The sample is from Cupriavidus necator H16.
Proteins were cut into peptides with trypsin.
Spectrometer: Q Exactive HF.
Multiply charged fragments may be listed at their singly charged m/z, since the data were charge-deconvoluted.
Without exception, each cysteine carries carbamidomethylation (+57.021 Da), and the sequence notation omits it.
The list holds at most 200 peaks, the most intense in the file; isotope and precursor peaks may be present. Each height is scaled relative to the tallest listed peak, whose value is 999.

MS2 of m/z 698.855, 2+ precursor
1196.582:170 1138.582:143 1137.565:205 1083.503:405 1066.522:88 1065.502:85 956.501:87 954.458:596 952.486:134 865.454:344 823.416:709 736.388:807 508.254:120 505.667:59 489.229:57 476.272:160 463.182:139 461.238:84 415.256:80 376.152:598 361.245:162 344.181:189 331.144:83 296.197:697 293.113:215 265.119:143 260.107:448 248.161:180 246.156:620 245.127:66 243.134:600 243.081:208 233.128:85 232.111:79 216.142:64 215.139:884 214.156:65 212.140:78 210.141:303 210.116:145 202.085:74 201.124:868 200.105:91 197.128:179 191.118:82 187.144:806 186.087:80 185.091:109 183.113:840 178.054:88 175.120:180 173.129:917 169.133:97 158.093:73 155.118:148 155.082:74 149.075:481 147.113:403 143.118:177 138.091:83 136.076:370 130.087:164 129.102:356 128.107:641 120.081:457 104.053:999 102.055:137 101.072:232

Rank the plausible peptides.
VTLEMSPYDLTK, secure

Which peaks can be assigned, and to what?
104.053 → imm. M
173.129 → a2
215.139 → TL internal
201.124 → b2
183.113 → b2-H2O
736.388 → y6
187.144 → TL-CO internal
823.416 → y7
296.197 → b3-H2O
243.134 → LE internal
376.152 → PYD internal
954.458 → y8
1083.503 → y9
147.113 → y1
136.076 → imm. Y
129.102 → y1-H2O
344.181 → TLE internal
248.161 → y2
197.128 → TL-H2O internal
1196.582 → y10
130.087 → y1-NH3
361.245 → y3
476.272 → y4
463.182 → SPYD internal
102.055 → imm. E
185.091 → SP internal
1065.502 → y9-H2O
216.142 → TL internal isotope

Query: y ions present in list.
y1, y2, y3, y4, y6, y7, y8, y9 and y10.

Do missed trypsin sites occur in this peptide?
Zero missed sites.

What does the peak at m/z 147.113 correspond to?
The peak at m/z 147.113 is assigned to y1, which represents the last residue (K), charge 1+.